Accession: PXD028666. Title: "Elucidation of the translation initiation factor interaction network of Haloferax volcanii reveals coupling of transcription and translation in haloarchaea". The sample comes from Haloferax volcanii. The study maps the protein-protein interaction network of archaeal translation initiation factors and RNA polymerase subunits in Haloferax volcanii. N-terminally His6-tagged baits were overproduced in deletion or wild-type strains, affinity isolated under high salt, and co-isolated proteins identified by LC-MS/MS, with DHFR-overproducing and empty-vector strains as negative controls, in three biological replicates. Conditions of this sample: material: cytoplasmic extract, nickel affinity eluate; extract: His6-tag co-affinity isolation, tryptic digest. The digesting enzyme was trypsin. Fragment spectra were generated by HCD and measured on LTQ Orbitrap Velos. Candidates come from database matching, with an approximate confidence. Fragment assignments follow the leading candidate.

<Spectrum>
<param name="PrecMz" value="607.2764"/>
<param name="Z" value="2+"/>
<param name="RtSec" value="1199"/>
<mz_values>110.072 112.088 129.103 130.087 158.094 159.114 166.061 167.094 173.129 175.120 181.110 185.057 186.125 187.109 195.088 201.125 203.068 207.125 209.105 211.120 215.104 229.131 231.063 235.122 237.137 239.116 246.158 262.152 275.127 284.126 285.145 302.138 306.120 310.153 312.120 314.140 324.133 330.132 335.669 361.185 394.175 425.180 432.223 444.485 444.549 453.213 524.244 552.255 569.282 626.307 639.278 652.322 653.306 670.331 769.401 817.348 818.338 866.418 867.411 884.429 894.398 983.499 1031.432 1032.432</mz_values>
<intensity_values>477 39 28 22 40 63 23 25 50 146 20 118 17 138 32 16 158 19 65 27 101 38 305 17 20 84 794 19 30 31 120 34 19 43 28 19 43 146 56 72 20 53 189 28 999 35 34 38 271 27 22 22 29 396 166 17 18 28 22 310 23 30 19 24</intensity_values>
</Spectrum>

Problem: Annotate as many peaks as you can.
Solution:
- 175.120: y1 +R
- 246.158: y2 +A
- 361.185: y3 +D
- 432.223: y4 +A
- 569.282: y5 +H
- 285.145: y5++
- 670.331: y6 +T
- 335.669: y6++
- 769.401: y7 +V
- 884.429: y8 +D
- 983.499: y9 +V
- 231.063: b2 +DD
- 330.132: b3 +V
- 158.094: y1-NH3
- 229.131: y2-NH3
- 552.255: y5-NH3
- 652.322: y6-H2O
- 653.306: y6-NH3
- 866.418: y8-H2O
- 312.120: b3-H2O
- 203.068: a2
- 302.138: a3
- 173.129: int VT-CO
- 181.110: int HA-CO
- 187.109: int DV-CO
- 201.125: int VT
- 209.105: int HA
- 211.120: int TH-CO
- 215.104: int DV
- 239.116: int TH
- 310.153: int THA
- 324.133: int HAD
- 425.180: int THAD
- 453.213: int DVTH
- 110.072: imm(H)
- 112.088: imm(R-NH3)

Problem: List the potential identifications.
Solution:
* DDVDVTHADAR, 99%

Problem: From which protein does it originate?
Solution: ATP-binding protein (JK351_12610, A0A8T5CEP5), residues 129 to 139; number of other genes with the same peptide: 1.

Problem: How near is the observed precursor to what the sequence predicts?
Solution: The deviation from the calculated m/z of 607.2758 is +0.9 ppm.